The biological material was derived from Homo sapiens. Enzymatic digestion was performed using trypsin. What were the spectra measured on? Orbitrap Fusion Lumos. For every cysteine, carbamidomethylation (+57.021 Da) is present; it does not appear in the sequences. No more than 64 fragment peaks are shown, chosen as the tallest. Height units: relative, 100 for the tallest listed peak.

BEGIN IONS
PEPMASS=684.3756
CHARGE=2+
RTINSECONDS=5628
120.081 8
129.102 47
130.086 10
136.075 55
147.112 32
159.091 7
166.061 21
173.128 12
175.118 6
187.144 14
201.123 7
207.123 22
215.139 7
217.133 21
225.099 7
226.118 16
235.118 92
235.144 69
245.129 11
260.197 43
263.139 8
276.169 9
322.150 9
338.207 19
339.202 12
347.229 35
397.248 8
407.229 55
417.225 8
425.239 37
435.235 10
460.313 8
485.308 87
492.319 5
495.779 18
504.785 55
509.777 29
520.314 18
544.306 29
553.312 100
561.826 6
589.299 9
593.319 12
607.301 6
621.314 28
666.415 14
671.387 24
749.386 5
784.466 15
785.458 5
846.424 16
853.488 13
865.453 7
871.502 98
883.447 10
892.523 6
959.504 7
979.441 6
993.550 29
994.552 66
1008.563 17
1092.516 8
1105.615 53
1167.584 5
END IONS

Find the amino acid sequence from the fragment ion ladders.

The precursor sits at m/z 684.3756 with charge 2+, so the neutral mass is 1366.737 Da.

For the y series, read from the C-terminus and start from water plus a proton (19.018):
y1 147.112: +128.094 = K
y2 260.197: +113.085 = L/I
y4 485.308: +225.111 = a gap, perhaps P + Q
y5 671.387: +186.079 = W
y6 784.466: +113.079 = L/I
y7 871.502: +87.036 = S
y8 1008.563: +137.061 = H
y9 1105.615: +97.052 = P
End of the y ladder to MH+: 262.13 = a gap, perhaps V + Y

With a proton (1.007) as the starting point, the b ladder from the N-terminus reads:
b2 263.139: +262.132 = a gap, perhaps V + Y
b ion 883.447: +620.308 = a gap, not read here

From these steps alone: [gap 262.132]PHSLW[gap 225.111]LK. L = Leu or Ile.

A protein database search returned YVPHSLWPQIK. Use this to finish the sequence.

Gap 262.132 -> YV (262.132)
Gap 225.111 -> PQ (225.111)
Peptide mass: 1366.740 Da (calculated).

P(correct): 99%
Explained peaks:
| m/z | ion |
|---|---|
| 147.11 | y1 |
| 260.20 | y2 |
| 485.31 | y4 |
| 671.39 | y5 |
| 784.47 | y6 |
| 871.50 | y7 |
| 1008.56 | y8 |
| 504.79 | y8^2 |
| 1105.62 | y9 |
| 553.31 | y9^2 |
| 263.14 | b2 |
| 883.45 | b7 |
| 129.10 | y1-18 |
| 130.09 | y1-17 |
| 853.49 | y7-18 |
| 495.78 | y8-18^2 |
| 544.31 | y9-18^2 |
| 245.13 | b2-18 |
| 235.14 | a2 |
| 173.13 | internal SL-28 |
| 201.12 | internal SL |
| 207.12 | internal PH-28 |
| 225.10 | internal HS |
| 226.12 | internal PQ |
| 235.12 | internal PH |
| 322.15 | internal PHS |
| 339.20 | internal PQI |
| 435.24 | internal PHSL |
| 621.31 | internal PHSLW |
| 136.08 | immonium Y |
| 159.09 | immonium W |